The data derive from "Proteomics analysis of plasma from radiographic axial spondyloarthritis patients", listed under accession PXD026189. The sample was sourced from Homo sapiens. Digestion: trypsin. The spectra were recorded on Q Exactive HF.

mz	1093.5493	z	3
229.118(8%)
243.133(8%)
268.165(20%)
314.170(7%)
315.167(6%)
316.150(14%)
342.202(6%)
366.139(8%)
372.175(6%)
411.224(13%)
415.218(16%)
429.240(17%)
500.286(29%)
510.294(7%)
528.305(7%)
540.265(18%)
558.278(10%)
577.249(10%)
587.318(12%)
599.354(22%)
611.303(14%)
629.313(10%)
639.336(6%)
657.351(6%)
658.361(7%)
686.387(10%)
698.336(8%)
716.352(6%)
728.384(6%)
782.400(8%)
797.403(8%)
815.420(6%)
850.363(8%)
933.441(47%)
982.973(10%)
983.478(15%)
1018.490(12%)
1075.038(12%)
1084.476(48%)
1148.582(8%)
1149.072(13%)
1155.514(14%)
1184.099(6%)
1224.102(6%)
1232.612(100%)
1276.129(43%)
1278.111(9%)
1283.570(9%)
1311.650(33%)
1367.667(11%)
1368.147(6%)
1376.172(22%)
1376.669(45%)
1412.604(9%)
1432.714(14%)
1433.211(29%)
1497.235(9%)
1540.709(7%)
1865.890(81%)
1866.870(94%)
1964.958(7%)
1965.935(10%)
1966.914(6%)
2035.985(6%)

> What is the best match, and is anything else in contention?
#1 VSVQ(deam)LEASPAFLAVPVEKEQAPHC(cam)IC(cam)ANGR - secure, 99%

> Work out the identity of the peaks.
1232.612 = y22(2+), 1865.890 = y16, 1084.476 = y9, 933.441 = y16(2+), 1376.669 = y25(2+) isotope, 1276.129 = y23(2+), 1311.650 = y24(2+), 1433.211 = y26(2+) isotope, 500.286 = internal-PAFLA, 1376.172 = y25(2+), 599.354 = internal-PAFLAV, 268.165 = b3-H2O, 415.218 = b4, 983.478 = y17(2+) isotope, 316.150 = internal-SVQ(deam), 1432.714 = y26(2+), 1155.514 = y10, 1018.490 = y18(2+), 1075.038 = y19(2+), 1367.667 = y25-NH3(2+), 982.973 = y17(2+), 577.249 = y5, 1412.604 = y12, 1497.235 = y27(2+), 1283.570 = y11, 229.118 = internal-VQ(deam), 1148.582 = y20(2+), 797.403 = b8-H2O, 243.133 = internal-Q(deam)L, 850.363 = y7, 1964.958 = y17, 510.294 = b5-H2O, 314.170 = internal-LEA, 1540.709 = y13, 528.305 = b5, 657.351 = b6, 342.202 = internal-VQ(deam)L, 1184.099 = y21(2+), 372.175 = internal-Q(deam)LE, 1224.102 = y22-NH3(2+), 639.336 = b6-H2O, 815.420 = b8, 2035.985 = y18, 728.384 = b7

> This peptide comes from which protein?
Alpha-2-macroglobulin (A2M, P01023), residues 824 to 853.